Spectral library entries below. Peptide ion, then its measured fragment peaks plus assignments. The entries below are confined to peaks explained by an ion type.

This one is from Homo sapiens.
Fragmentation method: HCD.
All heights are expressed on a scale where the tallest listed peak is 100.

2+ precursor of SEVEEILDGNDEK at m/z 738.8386
102.055	17	imm(E)
129.102	30	y1-H2O
130.086	19	y1-NH3
147.112	33	y1
189.087	38	a2
199.070	5	b2-H2O
201.123	44	int. EV-CO
215.139	11	int. EI-CO
217.081	100	b2
229.118	51	int. EV
241.082	5	int. EE-H2O
243.133	13	int. EI
258.144	11	y2-H2O
259.092	14	int. EE
276.155	10	y2
298.141	6	b3-H2O
316.149	24	b3
358.158	21	int. EVE
372.176	9	int. EEI
391.182	5	y3
445.190	6	b4
556.223	5	b5-H2O
562.244	35	y5
574.231	15	b5
677.272	31	y6
687.319	5	b6
790.356	56	y7
903.434	30	y8
1014.464	5	y9-H2O
1032.481	27	y9
1161.528	25	y10
Confidence in the match: 0.99